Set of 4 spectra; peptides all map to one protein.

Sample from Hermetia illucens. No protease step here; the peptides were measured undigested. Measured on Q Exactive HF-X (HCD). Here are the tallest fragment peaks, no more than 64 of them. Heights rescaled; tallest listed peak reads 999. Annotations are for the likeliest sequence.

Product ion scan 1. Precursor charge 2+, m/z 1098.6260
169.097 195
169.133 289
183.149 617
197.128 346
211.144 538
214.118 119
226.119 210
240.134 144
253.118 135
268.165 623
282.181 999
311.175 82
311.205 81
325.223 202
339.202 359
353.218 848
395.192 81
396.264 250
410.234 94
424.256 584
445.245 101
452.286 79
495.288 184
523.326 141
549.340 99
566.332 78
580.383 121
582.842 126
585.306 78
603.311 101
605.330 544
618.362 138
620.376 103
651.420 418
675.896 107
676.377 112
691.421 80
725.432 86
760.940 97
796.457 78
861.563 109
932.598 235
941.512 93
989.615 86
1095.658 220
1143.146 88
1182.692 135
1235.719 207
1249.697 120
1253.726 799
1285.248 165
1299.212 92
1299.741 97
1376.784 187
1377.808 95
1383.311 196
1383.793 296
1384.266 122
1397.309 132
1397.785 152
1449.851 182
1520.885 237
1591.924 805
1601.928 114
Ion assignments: 253.118 y2; 395.192 y4; 605.330 y6; 676.377 y7; 396.264 b4; 580.383 b6; 651.420 b7; 861.563 b9; 932.598 b10; 1095.658 b11; 1182.692 b12; 1253.726 b13; 675.896 b14^2; 1449.851 b15; 725.432 b15^2; 1520.885 b16; 760.940 b16^2; 1591.924 b17; 796.457 b17^2; 582.842 b12-H2O^2; 1235.719 b13-H2O; 618.362 b13-H2O^2; 214.118 int. AAA; 240.134 int. AAP; 268.165 int. PGL; 282.181 int. APL; 339.202 int. APVA; 353.218 int. LAAP; 424.256 int. PIAAA; 445.245 int. PLAY; 452.286 int. PGLLA; 523.326 int. PGLLAA; 549.340 int. PVAAPI; 603.311 int. PLAYSA
Hits:
1. KPGLLAAPLAYSAPVAAPIAAAY (prob. 0.99)

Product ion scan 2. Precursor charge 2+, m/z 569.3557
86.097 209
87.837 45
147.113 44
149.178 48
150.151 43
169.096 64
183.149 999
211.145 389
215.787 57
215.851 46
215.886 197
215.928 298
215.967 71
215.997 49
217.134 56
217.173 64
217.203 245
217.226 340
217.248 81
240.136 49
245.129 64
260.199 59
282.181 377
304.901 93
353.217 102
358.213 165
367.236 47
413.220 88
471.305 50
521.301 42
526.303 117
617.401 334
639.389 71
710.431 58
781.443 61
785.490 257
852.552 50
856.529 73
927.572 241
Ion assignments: 147.113 y1; 260.199 y2; 617.401 y5; 785.490 y7; 856.529 y8; 927.572 y9; 211.145 b2; 282.181 b3; 353.217 b4; 521.301 b6; 183.149 a2; 169.096 int. AP; 217.134 int. PF-CO; 240.136 int. AAP; 245.129 int. PF; 358.213 int. PFL; 413.220 int. PAPF; 526.303 int. PAPFL; 639.389 int. PAPFLL; 86.097 immonium L/I
Hits:
1. PIAAPAPFLLK (prob. 0.99)

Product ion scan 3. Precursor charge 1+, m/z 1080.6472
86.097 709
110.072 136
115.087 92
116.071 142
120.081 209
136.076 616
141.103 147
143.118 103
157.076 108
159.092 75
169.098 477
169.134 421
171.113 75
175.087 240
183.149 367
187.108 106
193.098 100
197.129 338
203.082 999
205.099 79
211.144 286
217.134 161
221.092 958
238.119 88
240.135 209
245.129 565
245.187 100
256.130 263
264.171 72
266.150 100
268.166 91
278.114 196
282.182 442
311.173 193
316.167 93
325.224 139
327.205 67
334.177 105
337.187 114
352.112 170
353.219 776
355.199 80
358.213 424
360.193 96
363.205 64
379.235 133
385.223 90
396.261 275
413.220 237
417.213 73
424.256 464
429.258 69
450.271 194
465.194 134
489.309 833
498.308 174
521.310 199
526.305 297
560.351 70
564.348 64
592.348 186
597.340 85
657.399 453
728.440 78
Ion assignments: 245.187 y2; 489.309 y4; 560.351 y5; 657.399 y6; 728.440 y7; 169.098 b2; 282.182 b3; 353.219 b4; 424.256 b5; 521.310 b6; 592.348 b7; 141.103 a2; 325.224 a4; 396.261 a5; 240.135 int. AAP; 266.150 int. PAP; 311.173 int. AAPA; 316.167 int. APF; 337.187 int. APAP; 358.213 int. PFL; 413.220 int. PAPF; 450.271 int. PIAAP; 526.305 int. PAPFL; 86.097 immonium L/I; 120.081 immonium F
Hits:
1. APIAAPAPFLL (prob. 0.99)

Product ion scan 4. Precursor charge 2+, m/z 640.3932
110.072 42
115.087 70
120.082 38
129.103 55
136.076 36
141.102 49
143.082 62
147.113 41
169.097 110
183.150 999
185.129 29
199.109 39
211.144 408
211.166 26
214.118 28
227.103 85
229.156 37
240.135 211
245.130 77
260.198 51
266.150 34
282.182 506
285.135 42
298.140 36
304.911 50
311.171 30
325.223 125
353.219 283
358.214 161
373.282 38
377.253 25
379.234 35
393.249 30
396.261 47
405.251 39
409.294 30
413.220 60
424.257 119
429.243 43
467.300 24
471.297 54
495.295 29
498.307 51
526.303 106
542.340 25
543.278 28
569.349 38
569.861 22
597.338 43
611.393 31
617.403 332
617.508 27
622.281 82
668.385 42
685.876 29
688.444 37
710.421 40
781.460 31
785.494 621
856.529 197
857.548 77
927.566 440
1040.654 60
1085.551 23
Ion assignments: 147.113 y1; 260.198 y2; 373.282 y3; 617.403 y5; 688.444 y6; 785.494 y7; 393.249 y7^2; 856.529 y8; 927.566 y9; 1040.654 y10; 143.082 b2; 240.135 b3; 353.219 b4; 424.257 b5; 495.295 b6; 129.103 y1-H2O; 115.087 a2; 325.223 a4; 396.261 a5; 467.300 a6; 141.102 int. AP-CO; 169.097 int. AP; 183.150 int. PI-CO; 185.129 int. IA; 211.144 int. PI; 245.130 int. PF; 266.150 int. PAP; 282.182 int. API; 311.171 int. AAPA; 358.214 int. PFL; 413.220 int. PAPF; 471.297 int. PFLL; 526.303 int. PAPFL; 120.082 immonium F
Hits:
1. AAPIAAPAPFLLK (prob. 0.99)

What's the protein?
Uncharacterized protein (HERILL_LOCUS5706, A0A7R8ULI3).

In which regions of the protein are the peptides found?
KPGLLAAPLAYSAPVAAPIAAAY (18-40), AAPIAAPAPFLLK (88-100), APIAAPAPFLL (89-99), PIAAPAPFLLK (90-100).

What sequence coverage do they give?
Covered residues: 36/100 (36%).